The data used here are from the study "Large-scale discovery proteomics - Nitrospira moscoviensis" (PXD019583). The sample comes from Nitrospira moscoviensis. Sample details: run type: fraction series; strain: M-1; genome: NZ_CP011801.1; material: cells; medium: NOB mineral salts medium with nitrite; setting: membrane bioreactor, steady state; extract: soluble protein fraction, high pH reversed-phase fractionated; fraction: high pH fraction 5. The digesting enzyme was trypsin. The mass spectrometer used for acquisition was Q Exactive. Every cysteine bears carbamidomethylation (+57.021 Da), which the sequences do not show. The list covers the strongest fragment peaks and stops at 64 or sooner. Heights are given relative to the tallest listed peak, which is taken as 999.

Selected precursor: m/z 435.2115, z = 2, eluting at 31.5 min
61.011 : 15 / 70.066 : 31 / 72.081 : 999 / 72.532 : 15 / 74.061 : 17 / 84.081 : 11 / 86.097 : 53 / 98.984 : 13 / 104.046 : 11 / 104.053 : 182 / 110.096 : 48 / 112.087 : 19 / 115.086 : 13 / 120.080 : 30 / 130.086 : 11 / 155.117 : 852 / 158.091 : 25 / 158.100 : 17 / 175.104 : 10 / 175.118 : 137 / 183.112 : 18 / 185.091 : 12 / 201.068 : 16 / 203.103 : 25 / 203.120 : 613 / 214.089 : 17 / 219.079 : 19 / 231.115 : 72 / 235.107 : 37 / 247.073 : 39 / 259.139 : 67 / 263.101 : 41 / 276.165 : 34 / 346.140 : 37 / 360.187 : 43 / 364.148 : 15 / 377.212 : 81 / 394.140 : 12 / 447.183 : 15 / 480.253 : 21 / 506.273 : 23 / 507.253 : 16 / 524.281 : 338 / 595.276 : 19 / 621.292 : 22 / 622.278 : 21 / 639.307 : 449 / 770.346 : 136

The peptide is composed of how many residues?
The peptide has 7 residues.

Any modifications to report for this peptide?
No modifications to list.

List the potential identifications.
VMDFTTR [confident, 99%]

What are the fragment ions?
72.08 immonium V, 74.06 immonium T, 104.05 immonium M, 112.09 immonium R-NH3, 120.08 immonium F, 158.09 y1-NH3, 175.12 y1, 185.09 int. TT-H2O, 203.10 int. TT, 203.12 a2, 219.08 int. MD-CO, 231.12 b2, 235.11 int. DF-CO, 247.07 int. MD, 259.14 y2-NH3, 263.10 int. DF, 276.17 y2, 346.14 b3, 360.19 y3-NH3, 364.15 int. DFT, 377.21 y3, 394.14 int. MDF, 506.27 y4-H2O, 507.25 y4-NH3, 524.28 y4, 621.29 y5-H2O, 622.28 y5-NH3, 639.31 y5, 770.35 y6

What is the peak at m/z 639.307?
At m/z 639.307: y5, corresponding to the last 5 residues (DFTTR), charge 1+.